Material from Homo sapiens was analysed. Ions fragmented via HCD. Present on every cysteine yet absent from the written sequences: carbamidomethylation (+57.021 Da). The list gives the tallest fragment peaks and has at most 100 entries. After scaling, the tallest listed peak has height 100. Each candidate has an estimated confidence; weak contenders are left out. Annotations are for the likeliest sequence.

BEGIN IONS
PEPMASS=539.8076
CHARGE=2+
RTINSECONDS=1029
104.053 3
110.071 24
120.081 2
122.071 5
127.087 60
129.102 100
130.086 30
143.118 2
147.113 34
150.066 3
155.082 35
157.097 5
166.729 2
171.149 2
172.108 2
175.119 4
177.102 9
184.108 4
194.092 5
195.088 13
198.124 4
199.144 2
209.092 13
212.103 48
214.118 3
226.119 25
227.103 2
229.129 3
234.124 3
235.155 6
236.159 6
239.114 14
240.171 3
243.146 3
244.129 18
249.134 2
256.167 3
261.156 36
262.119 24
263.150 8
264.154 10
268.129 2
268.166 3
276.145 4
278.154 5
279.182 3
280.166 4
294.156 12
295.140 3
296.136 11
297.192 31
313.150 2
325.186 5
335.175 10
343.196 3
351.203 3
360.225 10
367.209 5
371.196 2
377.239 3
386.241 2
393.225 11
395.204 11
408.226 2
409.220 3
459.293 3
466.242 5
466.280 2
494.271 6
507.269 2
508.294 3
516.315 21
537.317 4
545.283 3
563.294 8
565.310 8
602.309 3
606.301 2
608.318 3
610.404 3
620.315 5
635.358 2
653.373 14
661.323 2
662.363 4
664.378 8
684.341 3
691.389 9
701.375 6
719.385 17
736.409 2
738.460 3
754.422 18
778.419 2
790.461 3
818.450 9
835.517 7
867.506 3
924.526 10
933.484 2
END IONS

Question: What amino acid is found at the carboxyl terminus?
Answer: K, lysine.

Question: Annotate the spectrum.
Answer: Imm-H at 110.071 | a2 at 127.087 | y1-H2O at 129.102 | y1-NH3 at 130.086 | y1 at 147.113 | b2 at 155.082 | int GV at 157.097 | int VV-CO at 171.149 | a3 at 184.108 | b3-H2O at 194.092 | int HG at 195.088 | int VV at 199.144 | b3 at 212.103 | int VN at 214.118 | int TH at 239.114 | y2-H2O at 243.146 | y2-NH3 at 244.129 | int GVV at 256.167 | y2 at 261.156 | int PGL at 268.166 | int HGV at 294.156 | int THG at 296.136 | a4 at 297.192 | b4 at 325.186 | y3-NH3 at 343.196 | y3 at 360.225 | int HGVV at 393.225 | int THGV at 395.204 | b5-H2O at 408.226 | int GLTH at 409.220 | y4 at 459.293 | y5 at 516.315 | b6-H2O at 545.283 | b6 at 563.294 | b7-H2O at 602.309 | b7 at 620.315 | y6 at 653.373 | a8 at 691.389 | b8-H2O at 701.375 | b8 at 719.385 | y7-H2O at 736.409 | y7 at 754.422 | a9 at 790.461 | b9 at 818.450 | y8 at 867.506 | y9 at 924.526

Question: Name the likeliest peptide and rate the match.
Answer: GPGLTHGVVNK
Est. probability: 99%
Could also be: none found

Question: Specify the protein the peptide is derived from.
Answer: Filamin-A (FLNA, P21333), residues 1872 to 1882.

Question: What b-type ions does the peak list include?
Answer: b2, b3, b4, b6, b7, b8 and b9.